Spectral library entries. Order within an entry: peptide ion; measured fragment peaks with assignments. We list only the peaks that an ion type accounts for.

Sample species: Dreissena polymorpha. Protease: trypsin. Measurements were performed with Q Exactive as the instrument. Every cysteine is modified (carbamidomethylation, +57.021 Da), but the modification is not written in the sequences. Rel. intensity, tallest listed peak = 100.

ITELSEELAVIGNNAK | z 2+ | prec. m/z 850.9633
(129.102,61.5) y(1)-H2O, (130.086,16.7) y(1)-NH3,
(147.113,23.2) y(1), (187.144,30.1) a(2),
(197.128,77.1) b(2)-H2O, (201.123,47.7) y(2)-NH3,
(213.087,19.7) int. TE-H2O, (215.139,40.1) b(2),
(217.082,16.1) int. SE, (231.097,30.7) int. TE,
(243.135,19.0) int. EL, (326.170,94.2) b(3)-H2O,
(332.193,19.9) y(3), (344.183,47.9) b(3),
(346.125,9.5) int. SEE, (372.176,9.0) int. EEL,
(446.235,15.4) y(4), (486.232,17.7) y(5)-NH3,
(503.257,100.0) y(5), (616.341,77.5) y(6),
(715.413,48.5) y(7), (786.447,80.5) y(8),
(802.375,16.2) b(7), (899.529,37.5) y(9),
(1028.570,34.2) y(10), (1157.614,27.8) y(11),
(1244.647,63.8) y(12), (1357.729,18.1) y(13)
How sure: 0.90

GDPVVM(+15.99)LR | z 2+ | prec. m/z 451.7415
(70.066,58.3) imm(P), (72.081,17.9) imm(V),
(86.097,100.0) imm(L/I), (175.119,21.1) y(1),
(288.201,10.4) y(2), (333.717,7.3) y(6)-CH4SO^2+,
(365.717,12.1) y(6)^2+, (435.236,5.9) y(3),
(470.308,18.9) y(4)-CH4SO, (534.306,25.2) y(4),
(569.373,11.4) y(5)-CH4SO, (633.374,11.5) y(5),
(666.429,5.8) y(6)-CH4SO
How sure: 0.99